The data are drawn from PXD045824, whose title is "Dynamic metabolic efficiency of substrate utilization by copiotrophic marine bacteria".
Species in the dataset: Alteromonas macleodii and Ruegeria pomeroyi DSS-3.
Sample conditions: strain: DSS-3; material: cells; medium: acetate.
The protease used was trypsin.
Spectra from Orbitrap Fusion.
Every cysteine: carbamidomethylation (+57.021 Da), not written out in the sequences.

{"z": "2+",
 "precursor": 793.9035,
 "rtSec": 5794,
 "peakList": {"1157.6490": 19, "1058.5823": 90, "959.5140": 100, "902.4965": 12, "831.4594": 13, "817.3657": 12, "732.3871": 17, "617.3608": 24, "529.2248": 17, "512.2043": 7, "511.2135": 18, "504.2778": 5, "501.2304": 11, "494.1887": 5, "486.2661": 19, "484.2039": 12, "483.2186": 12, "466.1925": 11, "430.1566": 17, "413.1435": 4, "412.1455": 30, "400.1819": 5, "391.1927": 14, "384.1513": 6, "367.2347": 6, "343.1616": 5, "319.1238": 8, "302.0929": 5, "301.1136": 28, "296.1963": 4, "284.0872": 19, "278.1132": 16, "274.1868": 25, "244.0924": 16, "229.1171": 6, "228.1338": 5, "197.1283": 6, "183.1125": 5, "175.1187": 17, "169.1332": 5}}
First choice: EGDQVVGAVDLISER, 99%
Explained intensity: 77%
Bond coverage: 10 of 14
Source protein: Elongation factor G (SPO3533, Q5LMN0)
Organism: Ruegeria pomeroyi
Observed mass: 1585.792 Da
Order taken from the database: E1-Q4, S13-E14
Marked peaks: y1 175.1187, y3 391.1927, y4 504.2778, y5 617.3608, y6 732.3871, y7 831.4594, y8 902.4965, y9 959.5140, y10 1058.5823, y11 1157.6490, b4 430.1566, b5 529.2248, y4-H2O 486.2661, b3-H2O 284.0872, b4-H2O 412.1455, b5-H2O 511.2135, a5 501.2304, int QV 228.1338, int DL 229.1171, int DQ 244.0924, int GDQ 301.1136, int DQV 343.1616, int GDQV 400.1819